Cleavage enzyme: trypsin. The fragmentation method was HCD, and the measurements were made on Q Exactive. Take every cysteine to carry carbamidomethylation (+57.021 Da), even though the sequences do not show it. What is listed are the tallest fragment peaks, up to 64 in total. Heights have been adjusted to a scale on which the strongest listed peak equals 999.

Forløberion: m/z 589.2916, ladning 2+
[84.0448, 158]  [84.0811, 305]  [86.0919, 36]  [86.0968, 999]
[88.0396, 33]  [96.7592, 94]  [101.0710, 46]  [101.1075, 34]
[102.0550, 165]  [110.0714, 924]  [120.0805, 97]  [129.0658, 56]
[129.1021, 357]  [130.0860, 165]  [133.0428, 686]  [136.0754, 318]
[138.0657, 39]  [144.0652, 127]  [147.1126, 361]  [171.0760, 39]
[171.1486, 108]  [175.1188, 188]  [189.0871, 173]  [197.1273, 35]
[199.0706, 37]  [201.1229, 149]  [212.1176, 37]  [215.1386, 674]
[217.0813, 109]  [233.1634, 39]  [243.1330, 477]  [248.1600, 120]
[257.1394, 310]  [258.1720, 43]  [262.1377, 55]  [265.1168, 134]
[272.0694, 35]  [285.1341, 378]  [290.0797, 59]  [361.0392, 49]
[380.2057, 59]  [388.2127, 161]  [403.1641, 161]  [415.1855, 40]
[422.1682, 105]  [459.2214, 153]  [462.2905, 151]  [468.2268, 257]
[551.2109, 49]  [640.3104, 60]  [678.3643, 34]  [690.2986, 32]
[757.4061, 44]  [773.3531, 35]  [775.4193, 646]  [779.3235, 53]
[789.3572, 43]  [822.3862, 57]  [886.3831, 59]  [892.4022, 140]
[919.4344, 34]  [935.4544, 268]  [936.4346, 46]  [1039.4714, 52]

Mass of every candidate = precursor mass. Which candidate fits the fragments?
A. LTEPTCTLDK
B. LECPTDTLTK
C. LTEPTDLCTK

It is B, LECPTDTLTK. The b and y ion matches total 3 for A, 10 for B and 3 for C.

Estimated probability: 99%
Fragment ions:
147.1126	y1
248.1600	y2
462.2905	y4
678.3643	y6
775.4193	y7
388.2127	y7^2
935.4544	y8
468.2268	y8^2
243.1330	b2
403.1641	b3
129.1021	y1-H2O
130.0860	y1-NH3
757.4061	y7-H2O
459.2214	y8-H2O^2
215.1386	a2
189.0871	internal TD-CO
199.0706	internal TD-H2O
217.0813	internal TD
272.0694	internal EC-H2O
290.0797	internal EC
84.0448	imm. E-H2O
84.0811	imm. K-NH3
86.0968	imm. L/I
88.0396	imm. D
101.1075	imm. K
102.0550	imm. E
133.0428	imm. C(cam)
Probable second peptide in the scan: HFILDECDK, charge 2, m/z 588.77; its peaks: y2 262.1377, b2 285.1341, y3 422.1682, y4 551.2109, y6 779.3235, y7 892.4022, y8 1039.4714